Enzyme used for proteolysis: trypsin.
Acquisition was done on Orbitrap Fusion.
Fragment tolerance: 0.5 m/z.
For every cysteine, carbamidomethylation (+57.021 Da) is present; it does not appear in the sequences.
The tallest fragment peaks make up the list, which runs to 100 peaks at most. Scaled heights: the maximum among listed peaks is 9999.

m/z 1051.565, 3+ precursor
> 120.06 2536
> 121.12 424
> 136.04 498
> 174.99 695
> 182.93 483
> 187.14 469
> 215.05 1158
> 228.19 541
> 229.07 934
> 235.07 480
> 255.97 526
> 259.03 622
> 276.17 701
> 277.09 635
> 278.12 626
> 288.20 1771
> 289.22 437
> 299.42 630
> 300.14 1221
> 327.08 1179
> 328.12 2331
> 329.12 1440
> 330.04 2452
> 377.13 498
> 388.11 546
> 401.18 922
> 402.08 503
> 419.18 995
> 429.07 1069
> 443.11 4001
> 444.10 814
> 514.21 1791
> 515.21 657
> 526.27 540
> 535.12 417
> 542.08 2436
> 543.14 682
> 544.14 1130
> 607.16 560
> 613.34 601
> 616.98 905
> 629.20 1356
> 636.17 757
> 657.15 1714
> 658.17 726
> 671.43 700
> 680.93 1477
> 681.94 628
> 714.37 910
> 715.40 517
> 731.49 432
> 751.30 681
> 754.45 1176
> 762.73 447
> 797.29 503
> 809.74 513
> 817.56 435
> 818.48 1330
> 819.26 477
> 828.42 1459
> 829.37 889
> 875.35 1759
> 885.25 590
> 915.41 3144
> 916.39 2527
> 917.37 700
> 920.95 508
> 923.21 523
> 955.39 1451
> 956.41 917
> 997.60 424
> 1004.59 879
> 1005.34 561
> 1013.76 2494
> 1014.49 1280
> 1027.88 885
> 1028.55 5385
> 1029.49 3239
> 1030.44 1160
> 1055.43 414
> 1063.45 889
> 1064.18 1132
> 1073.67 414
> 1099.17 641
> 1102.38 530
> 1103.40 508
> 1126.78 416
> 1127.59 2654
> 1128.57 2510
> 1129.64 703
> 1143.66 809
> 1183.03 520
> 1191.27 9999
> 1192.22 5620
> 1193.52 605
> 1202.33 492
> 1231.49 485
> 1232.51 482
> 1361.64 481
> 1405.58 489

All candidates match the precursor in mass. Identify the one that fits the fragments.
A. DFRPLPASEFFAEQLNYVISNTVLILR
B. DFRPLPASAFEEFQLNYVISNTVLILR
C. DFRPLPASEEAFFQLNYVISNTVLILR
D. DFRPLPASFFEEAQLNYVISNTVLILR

It's B: DFRPLPASAFEEFQLNYVISNTVLILR.

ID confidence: secure, 99%
Assigned peaks: 174.99 is y1 | 288.20 is y2 | 401.18 is y3 | 514.21 is y4 | 613.34 is y5 | 714.37 is y6 | 828.42 is y7 | 915.41 is y8 | 1028.55 is y9 | 1127.59 is y10 | 419.18 is b3 | 629.20 is b5 | 797.29 is b7 | 443.11 is b8 2+ | 955.39 is b9 | 1102.38 is b10 | 1231.49 is b11 | 680.93 is b12 2+ | 754.45 is b13 2+ | 818.48 is b14 2+ | 875.35 is b15 2+ | 1063.45 is b18 2+ | 1004.59 is b17-H2O 2+ | 235.07 is a2 | 120.06 is F immonium | 136.04 is Y immonium | 515.21 is y4 13C | 715.40 is y6 13C | 829.37 is y7 13C | 956.41 is b9 13C | 1029.49 is y9 13C